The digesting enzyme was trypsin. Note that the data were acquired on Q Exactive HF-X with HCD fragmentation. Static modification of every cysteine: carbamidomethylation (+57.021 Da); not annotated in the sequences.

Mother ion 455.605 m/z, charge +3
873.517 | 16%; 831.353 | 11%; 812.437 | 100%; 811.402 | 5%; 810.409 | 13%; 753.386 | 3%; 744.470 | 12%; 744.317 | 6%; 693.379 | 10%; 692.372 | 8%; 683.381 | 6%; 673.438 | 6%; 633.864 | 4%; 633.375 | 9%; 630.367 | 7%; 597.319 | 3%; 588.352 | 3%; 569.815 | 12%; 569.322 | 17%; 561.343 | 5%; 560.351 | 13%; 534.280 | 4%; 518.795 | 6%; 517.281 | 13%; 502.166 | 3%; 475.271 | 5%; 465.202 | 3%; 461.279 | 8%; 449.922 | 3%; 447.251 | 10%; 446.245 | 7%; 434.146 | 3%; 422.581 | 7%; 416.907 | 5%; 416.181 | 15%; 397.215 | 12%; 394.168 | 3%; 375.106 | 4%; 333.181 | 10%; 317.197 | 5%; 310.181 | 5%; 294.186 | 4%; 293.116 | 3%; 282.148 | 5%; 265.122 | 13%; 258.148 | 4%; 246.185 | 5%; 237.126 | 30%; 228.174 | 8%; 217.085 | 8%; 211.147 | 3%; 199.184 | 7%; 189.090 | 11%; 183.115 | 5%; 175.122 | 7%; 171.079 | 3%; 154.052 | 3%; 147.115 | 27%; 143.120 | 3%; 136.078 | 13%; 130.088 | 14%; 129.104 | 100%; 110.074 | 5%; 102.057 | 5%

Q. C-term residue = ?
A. Lysine (K)

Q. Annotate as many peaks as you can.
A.
147.115 → y1 +K
333.181 → y3 +GE
461.279 → y4 +K
560.351 → y5 +V
673.438 → y6 +I
744.470 → y7 +A
873.517 → y8 +E
518.795 → y9^2 +Y
569.322 → y10^2 +T
422.581 → y11^3 +K
228.174 → b2 +VK
692.372 → b6
129.104 → y1-18
130.088 → y1-17
258.148 → y2-18
211.147 → b2-17
394.168 → int. TYE
465.202 → int. TYEA
102.057 → imm E
136.078 → imm Y

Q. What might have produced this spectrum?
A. VKTYEAIVKGEK
Confidence: confident